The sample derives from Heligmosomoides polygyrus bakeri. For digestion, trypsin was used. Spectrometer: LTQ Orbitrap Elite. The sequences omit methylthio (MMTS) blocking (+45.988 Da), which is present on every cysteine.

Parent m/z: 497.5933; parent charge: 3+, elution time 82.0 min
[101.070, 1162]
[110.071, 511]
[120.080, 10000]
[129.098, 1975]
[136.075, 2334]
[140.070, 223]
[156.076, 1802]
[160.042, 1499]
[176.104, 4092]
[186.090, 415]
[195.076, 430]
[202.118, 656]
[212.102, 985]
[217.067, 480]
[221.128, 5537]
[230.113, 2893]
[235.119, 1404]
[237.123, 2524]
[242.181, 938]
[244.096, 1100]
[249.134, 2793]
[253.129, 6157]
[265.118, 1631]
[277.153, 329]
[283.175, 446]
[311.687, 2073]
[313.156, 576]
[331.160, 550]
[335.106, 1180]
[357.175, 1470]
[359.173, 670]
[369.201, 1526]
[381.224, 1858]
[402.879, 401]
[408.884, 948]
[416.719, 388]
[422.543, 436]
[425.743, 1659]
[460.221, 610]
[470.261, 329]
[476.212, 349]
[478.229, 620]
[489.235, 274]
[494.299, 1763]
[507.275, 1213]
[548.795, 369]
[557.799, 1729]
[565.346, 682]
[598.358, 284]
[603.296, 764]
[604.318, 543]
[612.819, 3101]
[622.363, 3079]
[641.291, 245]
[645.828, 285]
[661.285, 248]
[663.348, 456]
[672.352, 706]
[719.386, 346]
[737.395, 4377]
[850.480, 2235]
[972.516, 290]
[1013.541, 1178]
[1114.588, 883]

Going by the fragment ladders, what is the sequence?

Taking the precursor at m/z 497.5933 with its charge of 3+, we get a neutral mass of 1489.758 Da.

In the y series, reading runs from the C-terminus and begins at water plus a proton (19.018):
y1 156.076: +137.058 = H
y2 253.129: +97.053 = P
y3 381.224: +128.095 = K
y5 565.346: +184.122 = tentatively A + L/I, order unknown
y6 622.363: +57.017 = G
y7 737.395: +115.032 = D
y8 850.480: +113.085 = L/I
y9 1013.541: +163.061 = Y
y10 1114.588: +101.047 = T
Subtract the last y ion from the whole peptide (MH+): 376.18 = a gap, left open

b ladder from the N-terminus, baseline proton = 1.007:
b(n) 478.229: +477.222 = a gap, left open
b(n) 641.291: +163.062 = Y

Partial sequence: <376.18>TYLDG<184.122>KPH. Mass does not tell L from I, so L stands for either.

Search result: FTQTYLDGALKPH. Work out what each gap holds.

FTQ accounts for the 376.18 gap (calc. 376.175).
AL accounts for the 184.122 gap (calc. 184.121).
The peptide's calculated mass is 1489.757 Da.

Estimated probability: 99%
Matched peaks: 101.070 (immonium Q), 110.071 (immonium H), 120.080 (immonium F), 136.075 (immonium Y), 156.076 (y1), 202.118 (internal-TQ-CO), 212.102 (internal-TQ-H2O), 221.128 (a2), 230.113 (internal-TQ), 235.119 (y2-H2O), 237.123 (internal-TY-CO), 253.129 (y2), 265.118 (internal-TY), 277.153 (internal-YL), 283.175 (y5²⁺), 311.687 (y6²⁺), 331.160 (internal-TQT), 357.175 (internal-LDGA), 359.173 (b3-H2O), 369.201 (y7²⁺), 381.224 (y3), 425.743 (y8²⁺), 460.221 (b4-H2O), 478.229 (b4), 507.275 (y9²⁺), 548.795 (y10-H2O²⁺), 557.799 (y10²⁺), 565.346 (y5), 612.819 (y11-H2O²⁺), 622.363 (y6), 641.291 (b5), 663.348 (y12-H2O²⁺), 672.352 (y12²⁺), 719.386 (y7-H2O), 737.395 (y7), 850.480 (y8), 1013.541 (y9), 1114.588 (y10)